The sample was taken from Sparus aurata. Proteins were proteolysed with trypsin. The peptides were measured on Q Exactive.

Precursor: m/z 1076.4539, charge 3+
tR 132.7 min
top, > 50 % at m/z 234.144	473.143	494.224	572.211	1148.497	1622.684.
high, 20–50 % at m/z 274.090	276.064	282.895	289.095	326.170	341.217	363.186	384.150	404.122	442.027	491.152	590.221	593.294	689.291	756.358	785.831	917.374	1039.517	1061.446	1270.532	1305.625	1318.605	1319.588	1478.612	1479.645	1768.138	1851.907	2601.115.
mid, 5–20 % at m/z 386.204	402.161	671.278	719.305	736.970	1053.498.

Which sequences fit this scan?
  DC[+57.0215]QSVVPVEMTAC[+57.0215]QGSC[+57.0215]GLSSSMYVMESK: 99%

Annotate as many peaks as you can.
b5-H2O 572.211
y4 494.224
b4-H2O 473.143
y10 1148.497
y2 234.144
y15 1622.684
b3 404.122
y3 363.186
int C[+57.0215]Q 289.095
y6 756.358
y12 1318.605
b2 276.064
y5 593.294
b5 590.221
int PVE 326.170
b4 491.152
b6 689.291
y13 1478.612
y9 1061.446
b6-H2O 671.278